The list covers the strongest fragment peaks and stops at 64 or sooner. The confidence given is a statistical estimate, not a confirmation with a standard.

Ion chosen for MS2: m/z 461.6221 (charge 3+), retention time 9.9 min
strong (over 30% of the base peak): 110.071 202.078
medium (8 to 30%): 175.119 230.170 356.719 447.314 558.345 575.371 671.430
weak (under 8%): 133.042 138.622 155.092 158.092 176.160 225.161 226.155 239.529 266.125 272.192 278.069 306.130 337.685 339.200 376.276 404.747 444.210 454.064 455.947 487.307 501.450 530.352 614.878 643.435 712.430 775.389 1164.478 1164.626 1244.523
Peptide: K(+229.16)EAIHQAK(+229.16) (confidence 0.85); alternatively (+229.16)-KEAIHQAK(+229.16) (confidence 0.10)
The peaks do not settle the modification site.
Mods: a TMT 6/10/11-plex tag on K1 and a TMT 6/10/11-plex tag on K8
Elemental formula: C56[13C]8H109N15[15N]2O16
Matched intensity: 51%
Bond coverage: 6 of 7
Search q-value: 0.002
From protein: Dipeptidase PepE (pepE, A0A411DQ97)
Protein positions: 75-82
Measured neutral mass: 1381.844 Da
Residues whose order the peaks leave open: K1-E2
Fragment assignments under the best match:
110.07: immonium H
230.17: tag ion
266.13: HQ internal
356.72: y4++
376.28: y1+
404.75: b5++
447.31: y2+
455.95: parent-NH3+++
487.31: b2+
530.35: a3+
558.35: b3+
575.37: y3+
643.44: a4+
671.43: b4+
712.43: y4+

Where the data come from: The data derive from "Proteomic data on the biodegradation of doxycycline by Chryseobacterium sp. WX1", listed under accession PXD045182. The sample originates from Chryseobacterium sp. P567. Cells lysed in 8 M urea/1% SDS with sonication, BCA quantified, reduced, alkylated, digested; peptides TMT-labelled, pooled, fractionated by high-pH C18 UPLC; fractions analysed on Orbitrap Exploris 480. Conditions of this sample: strain: WX1; material: cells; time: 24 h; medium: doxycycline degradation medium. Digestion: trypsin. Data were collected with HCD fragmentation on Orbitrap Exploris 480.